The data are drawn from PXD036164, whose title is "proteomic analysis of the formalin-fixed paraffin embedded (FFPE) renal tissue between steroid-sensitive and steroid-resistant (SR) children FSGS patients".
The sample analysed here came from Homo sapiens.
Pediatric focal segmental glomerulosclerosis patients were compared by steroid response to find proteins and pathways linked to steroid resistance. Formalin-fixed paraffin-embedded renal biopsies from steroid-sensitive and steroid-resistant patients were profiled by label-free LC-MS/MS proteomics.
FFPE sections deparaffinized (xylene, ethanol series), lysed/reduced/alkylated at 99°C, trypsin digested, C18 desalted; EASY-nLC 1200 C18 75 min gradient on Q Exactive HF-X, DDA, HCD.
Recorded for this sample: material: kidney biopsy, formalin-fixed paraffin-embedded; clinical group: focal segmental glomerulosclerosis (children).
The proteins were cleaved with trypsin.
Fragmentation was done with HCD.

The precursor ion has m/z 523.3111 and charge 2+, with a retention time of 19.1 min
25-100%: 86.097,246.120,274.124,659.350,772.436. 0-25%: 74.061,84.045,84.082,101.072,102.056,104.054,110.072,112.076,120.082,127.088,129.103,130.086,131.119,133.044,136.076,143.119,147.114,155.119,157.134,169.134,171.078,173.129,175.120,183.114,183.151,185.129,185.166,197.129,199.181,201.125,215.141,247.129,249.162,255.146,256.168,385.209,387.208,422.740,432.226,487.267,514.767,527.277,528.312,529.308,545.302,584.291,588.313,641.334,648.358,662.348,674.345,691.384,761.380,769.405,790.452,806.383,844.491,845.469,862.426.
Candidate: VK[+27.9949]VYGPGVAK [long shot, 25%]; alternatively [+27.9949]-VKVYGPGVAK [long shot, 10%]
Too few site-determining ions to place the modification firmly.
Labelled peaks for the leading candidate:
129.10,y1-H2O
136.08,immonium Y
84.08,immonium K-NH3
256.17,b2
147.11,y1
201.13,y2-NH3
790.45,y8
691.38,y7
528.31,y6
130.09,y1-NH3